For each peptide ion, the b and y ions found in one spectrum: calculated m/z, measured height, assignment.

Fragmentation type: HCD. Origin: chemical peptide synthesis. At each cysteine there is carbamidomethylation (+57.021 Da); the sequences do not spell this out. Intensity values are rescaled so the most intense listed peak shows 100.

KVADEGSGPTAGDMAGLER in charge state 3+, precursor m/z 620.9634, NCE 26
175.12,5.47 [y1]
228.17,1.59 [b2]
299.21,4.74 [b3]
304.16,7.16 [y2]
338.68,6.69 [y6^2]
414.23,4.01 [b4]
417.25,4.88 [y3]
421.21,1.59 [b9^2]
460.22,4.32 [y9^2]
471.73,11.44 [b10^2]
474.27,63.92 [y4]
507.25,8.62 [b11^2]
535.76,4.65 [b12^2]
543.28,6.01 [b5]
545.30,57.28 [y5]
559.27,13.92 [y11^2]
587.78,5.15 [y12^2]
593.27,21.34 [b13^2]
600.30,6.07 [b6]
658.79,4.93 [b14^2]
659.81,1.43 [y14^2]
676.34,32.37 [y6]
687.33,13.13 [b7]
694.31,1.54 [b15^2]
744.35,31.64 [b8]
791.37,27.69 [y7]
848.39,100.00 [y8]
919.43,25.63 [y9]
942.45,19.26 [b10]
1013.49,7.54 [b11]
1020.48,9.22 [y10]
1185.54,15.60 [b13]

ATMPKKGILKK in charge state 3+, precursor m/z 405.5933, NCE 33
147.11,57.57 [y1]
173.09,25.76 [b2]
275.21,19.04 [y2]
329.19,10.37 [b6^2]
388.29,16.43 [y3]
414.24,7.76 [b8^2]
456.32,100.00 [y8^2]
521.84,22.23 [y9^2]
558.40,26.46 [y5]
686.49,50.49 [y6]
814.59,17.48 [y7]
911.64,44.90 [y8]

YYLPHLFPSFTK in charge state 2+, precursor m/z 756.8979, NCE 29
147.11,10.64 [y1]
248.16,15.11 [y2]
327.13,100.00 [b2]
395.23,4.21 [y3]
440.22,9.47 [b3]
482.26,3.10 [y4]
488.77,39.38 [y8^2]
537.29,86.96 [y9^2]
579.31,41.50 [y5]
593.83,15.91 [y10^2]
674.33,4.70 [b5]
675.37,4.64 [y11^2]
726.38,31.47 [y6]
787.41,7.95 [b6]
839.47,26.37 [y7]
934.48,7.35 [b7]
976.53,12.07 [y8]
1073.58,61.72 [y9]
1118.57,1.45 [b9]
1186.66,5.95 [y10]
1265.64,2.27 [b10]
1349.73,1.54 [y11]
1366.68,0.82 [b11]

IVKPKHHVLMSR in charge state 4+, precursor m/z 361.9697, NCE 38
175.12,69.38 [y1]
213.16,7.90 [b2]
262.15,22.42 [y2]
371.71,28.42 [y6^2]
393.19,36.50 [y3]
440.23,32.93 [y7^2]
506.28,80.22 [y4]
552.81,13.73 [y9^2]
605.34,78.22 [y5]
742.40,100.00 [y6]
879.46,39.01 [y7]

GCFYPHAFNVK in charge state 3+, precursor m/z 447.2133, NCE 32
147.11,17.93 [y1]
218.06,24.77 [b2]
246.18,4.68 [y2]
358.20,70.17 [y6^2]
360.22,5.58 [y3]
365.13,1.19 [b3]
406.72,100.00 [y7^2]
488.26,10.24 [y8^2]
507.29,12.82 [y4]
561.79,3.27 [y9^2]
578.33,41.26 [y5]
597.26,0.45 [b10^2]
715.39,21.19 [y6]
812.44,43.04 [y7]
975.50,0.83 [y8]

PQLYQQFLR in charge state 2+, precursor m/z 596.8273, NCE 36
175.12,21.77 [y1]
226.12,88.28 [b2]
288.20,5.98 [y2]
339.20,20.56 [b3]
346.20,0.21 [y5^2]
427.73,0.69 [y6^2]
435.27,10.36 [y3]
484.27,0.16 [y7^2]
502.27,2.41 [b4]
563.33,17.14 [y4]
630.32,1.06 [b5]
691.39,29.39 [y5]
758.38,0.67 [b6]
854.45,73.78 [y6]
967.54,100.00 [y7]
1095.59,31.96 [y8]

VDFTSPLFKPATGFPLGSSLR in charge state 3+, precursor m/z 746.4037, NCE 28
175.12,3.90 [y1]
215.10,18.85 [b2]
362.17,15.08 [b3]
365.22,52.15 [y7^2]
438.75,3.35 [y8^2]
462.27,2.01 [y4]
463.22,11.51 [b4]
519.29,23.38 [y5]
550.25,8.01 [b5]
601.83,5.76 [y12^2]
602.32,10.86 [b11^2]
632.37,11.35 [y6]
665.88,9.27 [y13^2]
729.43,70.80 [y7]
739.41,8.31 [y14^2]
795.95,2.95 [y15^2]
844.48,100.00 [y16^2]
876.49,3.60 [y8]
888.00,44.82 [y17^2]
907.46,3.30 [b8]
933.52,7.74 [y9]
938.52,29.81 [y18^2]
1012.05,17.57 [y19^2]
1034.56,6.11 [y10]
1035.55,3.25 [b9]
1069.57,11.96 [y20^2]
1202.65,25.71 [y12]
1203.64,17.74 [b11]
1361.71,3.06 [b13]
1508.78,4.86 [b14]

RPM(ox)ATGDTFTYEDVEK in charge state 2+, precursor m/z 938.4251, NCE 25
147.11,38.77 [y1]
254.16,11.07 [b2]
276.16,71.04 [y2]
375.22,48.63 [y3]
490.25,37.01 [y4]
497.23,5.73 [b9^2]
547.75,15.32 [b10^2]
619.29,27.86 [y5]
629.28,6.05 [b11^2]
693.80,20.00 [b12^2]
745.33,51.56 [b7]
751.32,100.00 [b13^2]
782.36,11.76 [y6]
800.85,27.03 [b14^2]
846.38,11.92 [b8]
860.37,6.24 [y15^2]
865.37,23.52 [b15^2]
883.40,8.78 [y7]
993.45,33.18 [b9]
1094.49,38.13 [b10]
1131.52,47.68 [y9]
1257.56,13.75 [b11]
1386.60,31.27 [b12]
1501.63,70.80 [b13]
1600.69,49.93 [b14]
1729.74,38.09 [b15]

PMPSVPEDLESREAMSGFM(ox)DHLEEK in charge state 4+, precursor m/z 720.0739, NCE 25
147.11,3.75 [y1]
229.10,42.36 [b2]
276.16,3.76 [y2]
459.21,2.19 [y7^2]
532.74,2.04 [y8^2]
561.25,1.64 [y9^2]
594.93,1.82 [y15^3]
655.34,2.63 [y5]
675.64,3.98 [y17^3]
789.35,34.20 [y20^3]
822.37,9.12 [y21^3]
851.38,1.97 [y22^3]
883.73,100.00 [y23^3]
891.89,1.58 [y15^2]
917.40,1.61 [y7]
927.41,1.58 [y24^3]
1012.96,2.55 [y17^2]
1183.52,42.80 [y20^2]
1233.05,3.71 [y21^2]
1276.57,2.65 [y22^2]

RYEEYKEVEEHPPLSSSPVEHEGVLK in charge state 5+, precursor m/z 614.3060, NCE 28
147.11,12.98 [y1]
228.13,1.14 [y6^3]
260.20,4.39 [y2]
341.70,11.93 [y6^2]
406.22,4.90 [y7^2]
416.29,5.33 [y4]
449.21,3.98 [b3]
493.60,6.31 [y14^3]
498.23,12.09 [b11^3]
499.73,7.81 [b7^2]
504.28,12.51 [y9^2]
525.95,100.00 [y15^3]
530.58,5.20 [b12^3]
545.33,8.09 [y5]
547.80,2.24 [y10^2]
549.27,3.64 [b8^2]
562.93,0.95 [b13^3]
571.64,1.23 [y16^3]
578.26,28.56 [b4]
591.31,5.56 [y11^2]
600.62,5.65 [b14^3]
613.79,3.39 [b9^2]
629.64,4.14 [b15^3]
634.83,5.78 [y12^2]
657.67,3.96 [y18^3]
658.65,2.54 [b16^3]
678.31,14.88 [b10^2]
682.39,8.67 [y6]
687.66,9.85 [b17^3]
690.69,7.60 [y19^3]
691.37,8.98 [y13^2]
733.70,11.91 [y20^3]
739.90,14.92 [y14^2]
741.32,12.84 [b5]
746.84,68.80 [b11^2]
753.03,2.02 [b19^3]
776.40,1.91 [y21^3]
788.42,13.76 [y15^2]
795.37,1.90 [b12^2]
811.43,11.30 [y7]
869.42,2.61 [b6]
903.75,1.84 [b23^3]
910.50,2.39 [y8]
936.78,3.36 [b24^3]
1007.55,3.27 [y9]
1030.98,1.80 [b17^2]

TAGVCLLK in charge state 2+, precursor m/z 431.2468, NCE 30
147.11,12.41 [y1]
173.09,38.60 [b2]
230.11,6.38 [b3]
260.20,9.56 [y2]
316.69,1.26 [y5^2]
329.18,0.63 [b4]
345.20,0.85 [y6^2]
373.28,6.73 [y3]
380.72,2.96 [y7^2]
533.31,20.65 [y4]
632.38,6.95 [y5]
689.40,100.00 [y6]
760.44,28.61 [y7]

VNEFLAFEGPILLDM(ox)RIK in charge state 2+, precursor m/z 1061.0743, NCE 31
147.11,3.47 [y1]
214.12,45.78 [b2]
260.20,3.07 [y2]
343.16,100.00 [b3]
416.30,8.47 [y3]
490.23,52.83 [b4]
557.84,1.36 [y9^2]
563.33,72.85 [y4]
603.31,23.96 [b5]
650.87,1.55 [y11^2]
674.35,32.45 [b6]
678.36,26.17 [y5]
724.40,8.09 [y12^2]
759.92,11.65 [y13^2]
791.44,23.88 [y6]
816.46,8.06 [y14^2]
821.42,13.62 [b7]
890.00,8.31 [y15^2]
904.53,22.20 [y7]
950.46,7.83 [b8]
954.52,6.29 [y16^2]
1007.48,5.41 [b9]
1011.54,1.82 [y17^2]
1114.67,31.25 [y9]
1171.69,75.98 [y10]
1300.73,36.08 [y11]
1447.80,33.40 [y12]
1518.83,22.81 [y13]
1631.92,4.97 [y14]

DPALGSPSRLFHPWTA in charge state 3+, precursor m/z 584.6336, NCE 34
191.10,9.24 [y2]
213.09,58.89 [b2]
284.12,100.00 [b3]
377.18,7.20 [y3]
397.21,14.43 [b4]
441.23,0.70 [b9^2]
454.23,3.80 [b5]
474.23,49.73 [y4]
497.77,1.97 [b10^2]
606.32,10.38 [y10^2]
611.29,3.72 [y5]
639.83,11.88 [b12^2]
649.84,7.13 [y11^2]
678.35,61.23 [y12^2]
734.89,30.20 [y13^2]
758.36,0.95 [y6]
770.41,25.54 [y14^2]
994.53,0.85 [b10]
1141.60,3.36 [b11]
1211.63,1.36 [y10]
1278.66,0.76 [b12]